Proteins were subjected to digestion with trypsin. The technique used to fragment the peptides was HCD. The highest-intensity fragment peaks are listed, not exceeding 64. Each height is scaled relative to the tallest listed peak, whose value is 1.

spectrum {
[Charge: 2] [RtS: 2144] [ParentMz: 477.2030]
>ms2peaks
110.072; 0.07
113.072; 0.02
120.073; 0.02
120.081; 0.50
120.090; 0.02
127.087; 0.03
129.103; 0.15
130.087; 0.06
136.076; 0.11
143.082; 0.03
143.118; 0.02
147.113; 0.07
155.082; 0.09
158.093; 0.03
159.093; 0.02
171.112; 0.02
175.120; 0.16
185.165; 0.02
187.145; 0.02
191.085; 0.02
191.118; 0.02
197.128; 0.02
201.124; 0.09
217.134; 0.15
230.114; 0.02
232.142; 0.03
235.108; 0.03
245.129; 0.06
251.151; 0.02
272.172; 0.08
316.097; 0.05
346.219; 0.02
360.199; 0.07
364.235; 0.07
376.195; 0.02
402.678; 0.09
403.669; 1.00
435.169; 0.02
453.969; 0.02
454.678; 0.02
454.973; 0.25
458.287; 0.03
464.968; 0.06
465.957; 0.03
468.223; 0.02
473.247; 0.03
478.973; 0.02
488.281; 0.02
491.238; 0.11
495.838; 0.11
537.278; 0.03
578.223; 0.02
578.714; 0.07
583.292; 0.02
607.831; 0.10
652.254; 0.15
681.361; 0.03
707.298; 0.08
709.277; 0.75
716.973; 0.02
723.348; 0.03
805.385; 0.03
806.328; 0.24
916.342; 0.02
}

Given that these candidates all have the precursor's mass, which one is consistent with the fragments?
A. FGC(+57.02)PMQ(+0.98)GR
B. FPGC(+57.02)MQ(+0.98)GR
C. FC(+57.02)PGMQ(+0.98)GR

B, namely FPGC(+57.02)MQ(+0.98)GR.

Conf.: firm, 98%
Fragment annotation:
| m/z | ion |
|---|---|
| 175.12 | y1 |
| 232.14 | y2 |
| 652.25 | y5 |
| 709.28 | y6 |
| 806.33 | y7 |
| 403.67 | y7(2+) |
| 245.13 | b2 |
| 158.09 | y1-NH3 |
| 217.13 | a2 |
| 127.09 | int PG-CO |
| 155.08 | int PG |
| 120.08 | F immonium |